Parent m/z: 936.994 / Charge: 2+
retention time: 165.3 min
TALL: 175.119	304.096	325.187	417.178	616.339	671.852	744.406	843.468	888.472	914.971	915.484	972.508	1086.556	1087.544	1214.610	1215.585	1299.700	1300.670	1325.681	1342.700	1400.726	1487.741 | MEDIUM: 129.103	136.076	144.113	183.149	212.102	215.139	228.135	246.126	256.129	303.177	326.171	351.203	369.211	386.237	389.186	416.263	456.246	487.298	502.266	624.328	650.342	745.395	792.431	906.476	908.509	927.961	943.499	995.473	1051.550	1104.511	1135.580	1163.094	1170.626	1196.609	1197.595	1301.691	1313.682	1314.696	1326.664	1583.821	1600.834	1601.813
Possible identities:
1) [+43.0058]-KTLSSVQNEVQEALQR - 99%
Molecular formula: C77H133N25O29; Theoretical neutral mass: 1871.9701 Da; Share of listed intensity explained: 41%; Taxon: Homo sapiens; Order not fixed by the main ion series: K1-T2
Annotation: 144.11: a1 | 175.12: y1 | 256.13: b2-NH3 | 303.18: y2 | 369.21: b3-NH3 | 386.24: b3 | 416.26: y3 | 456.25: b4-NH3 | 487.30: y4 | 616.34: y5 | 744.41: y6 | 843.47: y7 | 972.51: y8 | 1086.56: y9 | 1196.61: y10-H2O | 1197.60: y10-NH3 | 1214.61: y10 | 1313.68: y11 | 1314.70: y11 isotope | 1400.73: y12 | 1487.74: y13 | 1583.82: y14-NH3 | 1600.83: y14

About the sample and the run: Organism of origin: Homo sapiens. Conditions of this sample: strain: LoVo. Protease for the digest: trypsin. Fragmented using HCD.